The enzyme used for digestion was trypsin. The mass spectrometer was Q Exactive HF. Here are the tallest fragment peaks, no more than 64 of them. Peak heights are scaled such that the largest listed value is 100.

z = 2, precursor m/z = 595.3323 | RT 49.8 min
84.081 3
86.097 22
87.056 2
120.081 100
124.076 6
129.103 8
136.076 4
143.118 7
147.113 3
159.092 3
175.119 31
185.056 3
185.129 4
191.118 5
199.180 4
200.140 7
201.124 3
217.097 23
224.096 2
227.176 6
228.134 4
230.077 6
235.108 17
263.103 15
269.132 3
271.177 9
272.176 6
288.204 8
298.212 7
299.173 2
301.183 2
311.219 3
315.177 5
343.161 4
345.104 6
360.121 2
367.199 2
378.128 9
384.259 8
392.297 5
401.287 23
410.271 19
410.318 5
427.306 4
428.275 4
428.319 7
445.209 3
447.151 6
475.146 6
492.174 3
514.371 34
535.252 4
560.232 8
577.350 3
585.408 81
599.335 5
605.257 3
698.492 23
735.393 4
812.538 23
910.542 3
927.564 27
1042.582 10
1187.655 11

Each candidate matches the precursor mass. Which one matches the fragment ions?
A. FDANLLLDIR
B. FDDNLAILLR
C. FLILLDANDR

B.

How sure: firm
Ions assigned: F immonium = 120.081 | y5 = 585.408 | y4 = 514.371 | y1 = 175.119 | y8 = 927.564 | y3 = 401.287 | y6 = 698.492 | y7 = 812.538 | L/I immonium = 86.097 | a2 = 235.108 | b2 = 263.103 | y9 = 1042.582 | y2-17 = 271.177 | b3 = 378.128 | y2 = 288.204 | y3-17 = 384.259 | internal LAI = 298.212 | internal NL-28 = 200.140 | b4-17 = 475.146 | internal IL = 227.176 | internal DN = 230.077 | internal DDN = 345.104 | internal LA = 185.129 | internal IL-28 = 199.180 | internal DNL = 343.161 | internal NL = 228.134 | y8-17 = 910.542 | b4 = 492.174 | b5 = 605.257 | N immonium = 87.056 | b3-18 = 360.121 | internal NLA = 299.173